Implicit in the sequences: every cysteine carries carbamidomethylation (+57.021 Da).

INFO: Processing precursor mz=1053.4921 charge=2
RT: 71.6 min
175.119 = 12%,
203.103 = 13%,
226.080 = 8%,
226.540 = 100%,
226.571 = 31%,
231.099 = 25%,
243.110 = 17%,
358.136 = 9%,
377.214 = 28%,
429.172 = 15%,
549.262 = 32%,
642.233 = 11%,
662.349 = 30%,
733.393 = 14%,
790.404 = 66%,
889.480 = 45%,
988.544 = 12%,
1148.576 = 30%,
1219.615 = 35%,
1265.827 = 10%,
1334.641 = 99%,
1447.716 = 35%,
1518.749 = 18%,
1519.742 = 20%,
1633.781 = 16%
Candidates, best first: {"TENQDAIDACVVGALGDTTR": "99%"}
Chemical formula: C84H140N26O35S | Calculated monoisotopic mass: 2104.9695 Da | Precursor mass error: +0.1 ppm | Intensity explained: 80% | Bonds covered: 15 of 19 | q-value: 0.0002 | Measured neutral mass: 2104.970 Da | Order not fixed by the main ion series: T1-E2, N3-Q4, G16-D17
Marked peaks: y1 at 175.12, y3 at 377.21, y5 at 549.26, y6 at 662.35, y7 at 733.39, y8 at 790.40, y9 at 889.48, y10 at 988.54, y11 at 1148.58, y12 at 1219.62, y13 at 1334.64, y14 at 1447.72, y15 at 1518.75, y16 at 1633.78, b2 at 231.10, b6-NH3 at 642.23, a2 at 203.10, internal NQ at 243.11, internal NQD at 358.14, internal NQDA at 429.17, y15 13C at 1519.74

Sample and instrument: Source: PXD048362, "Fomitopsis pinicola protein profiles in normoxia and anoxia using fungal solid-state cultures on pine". Organism of origin: Fomitopsis pinicola. Shotgun proteomics compared the brown-rot fungus Fomitopsis pinicola grown in solid-state culture on pine wood under normoxia (air) and anoxia (nitrogen). The aim was to characterise the molecular changes, including wood-degrading enzymes, induced by each atmosphere. The proteins were cleaved with trypsin. Acquired on Orbitrap Exploris 480.